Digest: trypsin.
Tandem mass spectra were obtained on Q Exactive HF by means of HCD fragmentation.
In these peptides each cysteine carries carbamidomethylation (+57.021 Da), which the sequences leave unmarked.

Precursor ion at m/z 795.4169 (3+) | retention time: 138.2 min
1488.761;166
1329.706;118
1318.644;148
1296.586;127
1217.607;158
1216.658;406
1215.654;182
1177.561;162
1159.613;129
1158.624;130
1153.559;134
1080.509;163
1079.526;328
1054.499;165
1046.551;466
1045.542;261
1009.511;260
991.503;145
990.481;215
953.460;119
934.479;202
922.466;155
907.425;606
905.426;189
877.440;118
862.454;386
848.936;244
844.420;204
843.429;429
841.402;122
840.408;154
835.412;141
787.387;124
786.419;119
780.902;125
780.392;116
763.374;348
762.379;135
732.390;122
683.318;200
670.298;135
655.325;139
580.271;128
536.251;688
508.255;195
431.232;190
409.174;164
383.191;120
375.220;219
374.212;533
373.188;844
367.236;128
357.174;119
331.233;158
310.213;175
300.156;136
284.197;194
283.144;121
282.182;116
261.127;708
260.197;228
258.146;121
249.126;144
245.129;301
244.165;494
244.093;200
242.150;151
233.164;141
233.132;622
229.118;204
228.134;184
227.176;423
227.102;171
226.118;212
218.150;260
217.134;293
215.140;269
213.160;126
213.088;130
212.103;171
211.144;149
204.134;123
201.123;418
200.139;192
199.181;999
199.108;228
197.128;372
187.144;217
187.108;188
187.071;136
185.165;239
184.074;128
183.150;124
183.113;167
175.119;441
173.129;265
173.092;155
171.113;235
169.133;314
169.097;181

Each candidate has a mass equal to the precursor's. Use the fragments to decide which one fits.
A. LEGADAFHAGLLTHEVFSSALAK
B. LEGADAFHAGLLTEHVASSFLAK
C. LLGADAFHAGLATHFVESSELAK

C

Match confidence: 0.99
Peak labels: y2 = 218.150, y3 = 331.233, y7 = 763.374, y8 = 862.454, y9 = 1009.511, y12 = 1318.644, y14 = 1488.761, y15^2 = 780.392, y16^2 = 848.936, y17^2 = 922.466, y21^2 = 1079.526, b2 = 227.176, b3 = 284.197, b10 = 953.460, y2-H2O = 200.139, y2-NH3 = 201.123, y7-H2O^2 = 373.188, y9-H2O = 991.503, y16-NH3^2 = 840.408, a2 = 199.181, internal LGA = 242.150, internal GAD = 244.093, internal LGAD = 357.174